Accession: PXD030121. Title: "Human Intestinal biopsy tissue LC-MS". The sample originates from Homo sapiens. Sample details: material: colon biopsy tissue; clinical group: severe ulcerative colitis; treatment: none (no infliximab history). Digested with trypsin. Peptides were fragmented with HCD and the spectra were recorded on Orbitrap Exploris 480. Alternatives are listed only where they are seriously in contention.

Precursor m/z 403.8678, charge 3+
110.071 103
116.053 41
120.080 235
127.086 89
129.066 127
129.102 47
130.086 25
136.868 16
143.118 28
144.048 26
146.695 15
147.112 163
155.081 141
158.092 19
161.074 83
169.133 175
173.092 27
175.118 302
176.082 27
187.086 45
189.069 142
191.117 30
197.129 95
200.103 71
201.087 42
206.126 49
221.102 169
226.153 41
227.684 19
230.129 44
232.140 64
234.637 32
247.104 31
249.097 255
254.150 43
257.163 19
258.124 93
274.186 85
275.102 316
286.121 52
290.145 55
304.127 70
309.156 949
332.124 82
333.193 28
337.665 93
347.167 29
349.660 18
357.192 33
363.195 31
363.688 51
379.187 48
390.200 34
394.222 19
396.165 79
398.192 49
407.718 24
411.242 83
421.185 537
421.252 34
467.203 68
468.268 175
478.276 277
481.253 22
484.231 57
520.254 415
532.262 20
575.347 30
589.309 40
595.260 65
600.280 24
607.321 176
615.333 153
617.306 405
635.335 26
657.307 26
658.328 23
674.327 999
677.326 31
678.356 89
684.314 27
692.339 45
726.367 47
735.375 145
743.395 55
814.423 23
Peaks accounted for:
mz,ion
110.071,immonium H
120.080,immonium F
158.092,y1-NH3
175.118,y1
206.126,y3^2+
221.102,a2
234.637,y4^2+
249.097,b2
257.163,y2-NH3
274.186,y2
347.167,internal FAQ
363.688,y6-NH3^2+
394.222,y3-NH3
396.165,b3
398.192,precursor-NH3^3+
407.718,y7^2+
411.242,y3
467.203,b4
468.268,y4
481.253,y8^2+
484.231,internal HFAQ
595.260,b5
615.333,y5
726.367,y6-NH3
743.395,y6
814.423,y7
Top hit: (pyro)-EHFAQFGHVR (prob. 60%)
Precursor neutral mass: 1208.582 Da